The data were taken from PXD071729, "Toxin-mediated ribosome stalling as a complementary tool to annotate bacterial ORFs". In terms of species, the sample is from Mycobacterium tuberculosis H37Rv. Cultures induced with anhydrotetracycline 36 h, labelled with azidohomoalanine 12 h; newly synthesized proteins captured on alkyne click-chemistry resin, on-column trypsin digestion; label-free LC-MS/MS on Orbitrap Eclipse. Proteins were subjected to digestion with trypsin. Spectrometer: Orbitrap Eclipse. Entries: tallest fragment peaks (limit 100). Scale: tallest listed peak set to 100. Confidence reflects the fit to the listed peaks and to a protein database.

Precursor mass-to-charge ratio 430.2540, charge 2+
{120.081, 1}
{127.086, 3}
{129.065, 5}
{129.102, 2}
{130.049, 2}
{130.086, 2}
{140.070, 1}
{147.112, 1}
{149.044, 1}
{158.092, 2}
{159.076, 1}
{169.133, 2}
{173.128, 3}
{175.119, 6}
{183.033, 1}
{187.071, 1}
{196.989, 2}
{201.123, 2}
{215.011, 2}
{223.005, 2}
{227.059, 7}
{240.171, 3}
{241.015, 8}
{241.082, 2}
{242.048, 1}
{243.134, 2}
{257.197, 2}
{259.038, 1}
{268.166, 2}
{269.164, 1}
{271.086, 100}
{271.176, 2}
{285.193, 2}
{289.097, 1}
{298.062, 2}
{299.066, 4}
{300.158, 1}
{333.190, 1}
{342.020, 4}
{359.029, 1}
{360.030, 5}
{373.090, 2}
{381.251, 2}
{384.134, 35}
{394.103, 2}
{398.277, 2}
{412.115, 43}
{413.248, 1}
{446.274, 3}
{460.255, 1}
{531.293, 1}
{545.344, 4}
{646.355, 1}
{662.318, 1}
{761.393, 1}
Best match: GGSLVITGR - 0.90
Modifications: none
Formula: C36H66N12O12
Theoretical neutral mass: 858.4923 Da
Precursor mass error: +1.3 ppm
Cleavages seen: 4 of 8
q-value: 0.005
Neutral mass: 858.493 Da
Peak assignments: y1-NH3 = 158.092, y1 = 175.119, y3 = 333.190, y4 = 446.274, y5 = 545.344